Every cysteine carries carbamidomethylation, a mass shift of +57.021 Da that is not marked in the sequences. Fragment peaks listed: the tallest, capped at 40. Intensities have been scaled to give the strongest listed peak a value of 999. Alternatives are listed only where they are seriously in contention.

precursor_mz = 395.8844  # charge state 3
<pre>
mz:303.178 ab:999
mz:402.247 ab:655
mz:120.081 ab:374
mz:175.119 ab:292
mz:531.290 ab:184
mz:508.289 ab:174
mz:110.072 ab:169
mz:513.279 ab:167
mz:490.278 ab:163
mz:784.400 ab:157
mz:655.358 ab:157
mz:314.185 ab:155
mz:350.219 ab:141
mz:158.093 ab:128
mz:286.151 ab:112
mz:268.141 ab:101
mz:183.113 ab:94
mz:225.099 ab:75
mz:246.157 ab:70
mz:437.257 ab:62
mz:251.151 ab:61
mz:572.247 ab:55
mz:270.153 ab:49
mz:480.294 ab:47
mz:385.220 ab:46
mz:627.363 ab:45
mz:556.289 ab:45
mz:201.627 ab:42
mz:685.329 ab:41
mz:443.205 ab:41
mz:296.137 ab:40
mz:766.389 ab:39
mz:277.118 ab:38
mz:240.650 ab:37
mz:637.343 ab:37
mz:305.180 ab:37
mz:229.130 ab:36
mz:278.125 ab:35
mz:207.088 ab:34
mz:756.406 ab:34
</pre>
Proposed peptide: VLHSAFEVGAR
How sure: confident
Modifications: none
Molecular formula: C53H84N16O15
Monoisotopic mass: 1184.6302 Da
Error: +1.0 ppm
Explained intensity: 87%
Backbone bonds with an ion: 7 of 10
Taxon: Homo sapiens
Measured neutral mass: 1184.631 Da
Order not fixed by the main ion series: V1-H3, S4-A5
Fragment matches: 110.07 -> imm. H, 120.08 -> imm. F, 158.09 -> y_1-17, 175.12 -> y_1, 201.63 -> y_4^2+, 207.09 -> HS-18 internal, 225.10 -> HS internal, 229.13 -> y_2-17, 246.16 -> y_2, 251.15 -> LH internal, 277.12 -> FE internal, 278.13 -> HSA-18 internal, 286.15 -> y_3-17, 296.14 -> HSA internal, 303.18 -> y_3, 350.22 -> b_3, 385.22 -> y_4-17, 402.25 -> y_4, 443.21 -> HSAF internal, 480.29 -> a_5, 490.28 -> b_5-18, 508.29 -> b_5, 513.28 -> y_5-18, 531.29 -> y_5, 627.36 -> a_6, 637.34 -> b_6-18, 655.36 -> b_6, 756.41 -> a_7, 766.39 -> b_7-18, 784.40 -> b_7

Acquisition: This one is from Homo sapiens. Frag. method: HCD.